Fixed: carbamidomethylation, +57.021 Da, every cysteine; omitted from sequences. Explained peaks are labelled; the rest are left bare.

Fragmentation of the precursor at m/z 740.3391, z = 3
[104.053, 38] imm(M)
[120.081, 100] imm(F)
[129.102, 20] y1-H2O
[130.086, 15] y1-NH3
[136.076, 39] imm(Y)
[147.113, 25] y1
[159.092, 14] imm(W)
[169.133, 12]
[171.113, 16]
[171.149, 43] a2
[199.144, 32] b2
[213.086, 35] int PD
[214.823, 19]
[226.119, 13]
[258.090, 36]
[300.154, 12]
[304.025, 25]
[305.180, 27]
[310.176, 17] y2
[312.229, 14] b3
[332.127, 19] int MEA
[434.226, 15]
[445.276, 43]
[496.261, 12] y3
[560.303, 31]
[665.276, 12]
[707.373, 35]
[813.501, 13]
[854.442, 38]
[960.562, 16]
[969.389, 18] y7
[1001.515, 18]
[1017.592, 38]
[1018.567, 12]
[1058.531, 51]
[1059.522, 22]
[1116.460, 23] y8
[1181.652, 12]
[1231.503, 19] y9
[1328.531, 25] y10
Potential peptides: {"VVLMEAFTPDFDDENWYK": "secure, 99%"}
PTMs: none; Monoisotopic mass: 2217.9929 Da; Protein match: 1-acyl-sn-glycerol-3-phosphate acyltransferase (HCBAA847_1242, A0AAI8QH63); Organism: Helicobacter cinaedi; Precursor neutral mass: 2217.995 Da; Stretches of unproven order: M4-T8, D12-N15

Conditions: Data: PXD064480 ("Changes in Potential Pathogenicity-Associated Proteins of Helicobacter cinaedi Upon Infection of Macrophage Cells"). The sample analysed here came from Helicobacter cinaedi CCUG 18818 = ATCC BAA-847. Recorded for this sample: strain: ATCC BAA-847. Peptides were produced with trypsin as the protease. The data come from Q Exactive HF.